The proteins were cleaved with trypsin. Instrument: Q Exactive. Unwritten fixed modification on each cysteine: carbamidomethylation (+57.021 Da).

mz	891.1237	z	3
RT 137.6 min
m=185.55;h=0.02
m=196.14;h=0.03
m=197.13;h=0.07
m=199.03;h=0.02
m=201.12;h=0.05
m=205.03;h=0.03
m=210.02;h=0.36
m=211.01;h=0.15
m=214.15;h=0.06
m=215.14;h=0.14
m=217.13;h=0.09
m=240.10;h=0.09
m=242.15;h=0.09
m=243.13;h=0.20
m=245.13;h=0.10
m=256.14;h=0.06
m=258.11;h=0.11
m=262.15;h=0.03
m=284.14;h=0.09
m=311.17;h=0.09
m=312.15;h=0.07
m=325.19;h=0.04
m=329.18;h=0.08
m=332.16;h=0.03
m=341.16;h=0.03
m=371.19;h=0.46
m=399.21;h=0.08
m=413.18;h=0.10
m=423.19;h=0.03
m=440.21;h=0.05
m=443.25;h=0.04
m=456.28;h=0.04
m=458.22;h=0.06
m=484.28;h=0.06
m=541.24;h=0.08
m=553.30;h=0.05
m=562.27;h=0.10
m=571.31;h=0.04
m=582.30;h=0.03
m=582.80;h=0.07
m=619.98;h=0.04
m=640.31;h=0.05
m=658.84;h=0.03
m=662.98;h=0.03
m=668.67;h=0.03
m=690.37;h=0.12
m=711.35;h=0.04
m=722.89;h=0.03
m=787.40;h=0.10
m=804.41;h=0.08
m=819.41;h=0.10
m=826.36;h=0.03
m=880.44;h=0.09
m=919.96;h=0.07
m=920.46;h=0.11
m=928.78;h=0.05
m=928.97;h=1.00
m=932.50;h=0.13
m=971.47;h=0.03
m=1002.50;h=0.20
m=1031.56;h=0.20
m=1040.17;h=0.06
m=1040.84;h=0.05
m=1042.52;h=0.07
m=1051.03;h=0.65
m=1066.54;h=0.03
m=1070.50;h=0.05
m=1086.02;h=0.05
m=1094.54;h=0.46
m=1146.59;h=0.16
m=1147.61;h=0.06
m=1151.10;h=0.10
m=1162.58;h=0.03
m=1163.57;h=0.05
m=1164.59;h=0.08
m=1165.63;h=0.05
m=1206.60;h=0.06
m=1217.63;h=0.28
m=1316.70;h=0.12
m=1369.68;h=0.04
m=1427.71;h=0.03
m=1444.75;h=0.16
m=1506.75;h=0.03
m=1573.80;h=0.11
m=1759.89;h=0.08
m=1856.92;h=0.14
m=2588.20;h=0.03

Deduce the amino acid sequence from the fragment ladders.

The precursor sits at m/z 891.1237 with charge 3+, so the neutral mass is 2670.349 Da.

y ions, from the C-terminus, starting at water plus a proton (19.018):
y2 262.15: +243.13 = a gap that fits D + K, or R + S (order open)
y3 399.21: +137.06 = H
y4 562.27: +163.06 = Y
y5 690.37: +128.10 = K
y6 819.41: +129.04 = E
y7 932.50: +113.09 = L/I
y8 1031.56: +99.06 = V
y9 1146.59: +115.03 = D
y10 1217.63: +71.04 = A
y11 1316.70: +99.07 = V
y12 1444.75: +128.05 = Q
y13 1573.80: +129.05 = E
y15 1856.92: +283.12 = a gap that fits P + W (order open)
Interval from the last y ion to the full peptide (MH+): 814.44 = a gap that this step does not resolve

Take a proton (1.007) as the start and read the b series from the N-terminus:
b2 243.13: +242.12 = a gap that fits E + L/I, or K + N (order open)
b3 371.19: +128.06 = Q
b4 484.28: +113.09 = L/I
b5 571.31: +87.03 = S

Joining the ladders at b 571.31 and y 1856.92: 244.13 = a gap that fits F + P, or L/I + M (order open)

From these steps alone: [242.12]QLS[244.13][283.12]EQVADVLEKYH[243.13]. Each L may be isoleucine.

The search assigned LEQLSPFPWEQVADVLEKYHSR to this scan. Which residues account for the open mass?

The gap of 242.12 is LE, calculated 242.127.
The gap of 244.13 is PF, calculated 244.121.
The gap of 283.12 is PW, calculated 283.132.
The gap of 243.13 is SR, calculated 243.133.
The whole peptide comes to 2670.344 Da, against 2670.349 measured.

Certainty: 99%
Assigned peaks: {"262.15": "y2+", "399.21": "y3+", "562.27": "y4+", "690.37": "y5+", "819.41": "y6+", "932.50": "y7+", "1031.56": "y8+", "1146.59": "y9+", "1217.63": "y10+", "1316.70": "y11+", "1444.75": "y12+", "722.89": "y12++", "1573.80": "y13+", "787.40": "y13++", "880.44": "y14++", "1856.92": "y15+", "928.97": "y15++", "1002.50": "y16++", "1051.03": "y17++", "1094.54": "y18++", "243.13": "b2+", "371.19": "b3+", "484.28": "b4+", "571.31": "b5+", "1427.71": "y12-NH3+", "919.96": "y15-H2O++", "920.46": "y15-NH3++", "1042.52": "y17-NH3++", "1086.02": "y18-NH3++", "1206.60": "y20-NH3++", "553.30": "b5-H2O+", "215.14": "a2+", "456.28": "a4+", "201.12": "internal LS", "214.15": "internal QL-CO", "217.13": "internal PF-CO", "240.10": "internal EQ-H2O", "242.15": "internal QL", "245.13": "internal PF", "256.14": "internal PW-CO", "258.11": "internal EQ", "284.14": "internal PW", "311.17": "internal QLS-H2O", "329.18": "internal QLS", "332.16": "internal SPF", "413.18": "internal PWE", "458.22": "internal EQLS", "541.24": "internal PWEQ", "640.31": "internal PWEQV", "711.35": "internal PWEQVA"}